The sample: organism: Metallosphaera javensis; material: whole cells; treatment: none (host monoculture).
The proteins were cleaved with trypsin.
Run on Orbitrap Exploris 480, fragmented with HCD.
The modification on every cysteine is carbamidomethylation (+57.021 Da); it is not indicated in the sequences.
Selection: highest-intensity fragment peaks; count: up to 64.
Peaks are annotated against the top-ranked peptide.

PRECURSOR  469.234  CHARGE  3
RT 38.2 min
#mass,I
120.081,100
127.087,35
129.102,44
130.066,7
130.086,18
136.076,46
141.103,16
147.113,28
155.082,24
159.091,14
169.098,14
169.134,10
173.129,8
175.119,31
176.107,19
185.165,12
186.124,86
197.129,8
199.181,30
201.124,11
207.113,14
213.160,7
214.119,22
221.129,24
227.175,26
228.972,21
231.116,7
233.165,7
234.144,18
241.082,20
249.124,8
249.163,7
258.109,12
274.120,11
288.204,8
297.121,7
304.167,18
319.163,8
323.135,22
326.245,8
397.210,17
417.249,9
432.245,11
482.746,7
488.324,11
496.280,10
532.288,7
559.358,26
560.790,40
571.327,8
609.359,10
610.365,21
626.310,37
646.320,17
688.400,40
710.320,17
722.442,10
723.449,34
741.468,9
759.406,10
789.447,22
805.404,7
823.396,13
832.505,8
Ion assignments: 175.119 (y1 +R); 304.167 (y4(2+) +ERF); 482.746 (y7(2+) +IED); 532.288 (y8(2+) +V); 560.790 (y9(2+) +G); 626.310 (y10(2+) +M); 155.082 (b2 +GP); 127.087 (a2); 120.081 (immonium F)
Match: GPMGVIEDERFR [99%]
Mods: none; Calculated monoisotopic mass: 1404.6820 Da; Explained intensity: 24%; Cleavages seen: 6 of 11; Order not shown by the fragments: G1-P2, I6-D8, E9-F11
Likely also present: NVLLVYSK (2+, m/z 468.28): 147.113 (y1); 214.119 (b2); 234.144 (y2); 397.210 (y3); 496.280 (y4); 609.359 (y5); 722.442 (y6); 789.447 (b7)